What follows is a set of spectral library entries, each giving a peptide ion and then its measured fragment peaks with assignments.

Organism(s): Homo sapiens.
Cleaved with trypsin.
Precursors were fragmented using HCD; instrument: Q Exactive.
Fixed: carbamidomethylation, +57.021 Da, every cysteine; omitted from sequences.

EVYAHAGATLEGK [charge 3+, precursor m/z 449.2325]
#1 [201.123,20] [a2]
#2 [204.134,42] [y2]
#3 [207.112,5]
#4 [209.103,31]
#5 [211.108,6] [b2-H2O]
#6 [213.135,11]
#7 [213.158,4]
#8 [215.139,8]
#9 [226.118,5]
#10 [247.108,6]
#11 [249.159,56]
#12 [261.661,23]
#13 [270.123,5]
#14 [277.154,6]
#15 [288.203,7]
#16 [310.187,82]
#17 [315.166,20] [y3-H2O]
#18 [329.193,7]
#19 [333.177,17] [y3]
#20 [337.159,5] [internal-AHAG]
#21 [341.191,5]
#22 [354.157,5]
#23 [360.028,8]
#24 [361.026,27]
#25 [362.026,38]
#26 [363.023,28]
#27 [372.167,21] [internal-YAH]
#28 [412.230,7]
#29 [425.260,11]
#30 [433.226,7] [y9-H2O(2+)]
#31 [442.234,36] [y9(2+)]
#32 [443.198,4]
#33 [446.262,16] [y4]
#34 [460.235,4]
#35 [477.753,10] [y10(2+)]
#36 [487.288,23]
#37 [505.284,5]
#38 [522.315,49]
#39 [541.274,8]
#40 [547.311,5] [y5]
#41 [554.272,4]
#42 [559.278,10] [y11(2+)]
#43 [559.787,8]
#44 [582.270,8] [b5-H2O]
#45 [602.347,9]
#46 [618.345,4] [y6]
#47 [619.367,100]
#48 [640.341,11]
#49 [653.296,5] [b6-H2O]
#50 [654.299,7]
#51 [658.313,4]
#52 [673.391,12]
#53 [675.365,25] [y7]
#54 [680.331,6]
#55 [688.358,7]
#56 [710.322,11] [b7-H2O]
#57 [744.437,13]
#58 [746.405,42] [y8]
#59 [759.435,4]
#60 [787.354,4]
#61 [826.411,7]
#62 [864.397,4]
#63 [883.458,6] [y9]
#64 [968.434,5]
Reliability: confident, 99%

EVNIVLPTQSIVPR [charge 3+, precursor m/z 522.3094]
#1 [200.140,29] [internal-NI-CO]
#2 [201.123,55] [a2]
#3 [211.107,14] [b2-H2O]
#4 [213.159,14] [internal-IV]
#5 [214.118,6] [internal-VN]
#6 [223.063,7]
#7 [225.043,6]
#8 [228.134,25] [internal-NI]
#9 [229.118,14] [b2]
#10 [255.145,22] [y2-NH3]
#11 [272.171,33] [y2]
#12 [294.181,4]
#13 [299.062,18]
#14 [300.061,15]
#15 [301.058,23]
#16 [309.156,10] [internal-PTQ-H2O]
#17 [325.151,41] [b3-H2O]
#18 [327.166,7] [internal-PTQ]
#19 [327.203,23] [internal-VNI]
#20 [341.206,11] [y6-H2O(2+)]
#21 [343.162,23] [b3]
#22 [343.197,4]
#23 [346.976,6]
#24 [360.969,4]
#25 [361.024,5]
#26 [371.239,35] [y3]
#27 [391.728,11] [y7-H2O(2+)]
#28 [396.186,5]
#29 [410.239,23]
#30 [414.202,6]
#31 [416.041,4]
#32 [418.033,5]
#33 [428.255,8]
#34 [438.235,15] [b4-H2O]
#35 [440.256,13] [y8-H2O(2+)]
#36 [440.751,7] [y8-NH3(2+)]
#37 [442.168,4]
#38 [449.262,19] [y8(2+)]
#39 [455.118,5]
#40 [456.245,33] [b4]
#41 [484.323,26] [y4]
#42 [492.279,5]
#43 [537.302,9] [b5-H2O]
#44 [538.294,5] [b5-NH3]
#45 [555.309,19] [b5]
#46 [569.330,5]
#47 [571.357,100] [y5]
#48 [615.769,4]
#49 [668.393,8] [b6]
#50 [681.402,7] [y6-H2O]
#51 [682.384,10] [y6-NH3]
#52 [684.786,4]
#53 [699.416,49] [y6]
#54 [772.463,5]
#55 [782.446,5] [y7-H2O]
#56 [800.458,30] [y7]
#57 [810.445,26]
#58 [845.249,4]
#59 [873.515,7]
#60 [879.503,38] [y8-H2O]
#61 [897.512,38] [y8]
#62 [992.596,6] [y9-H2O]
#63 [1010.595,8] [y9]
#64 [1287.867,5]
Reliability: confident, 99%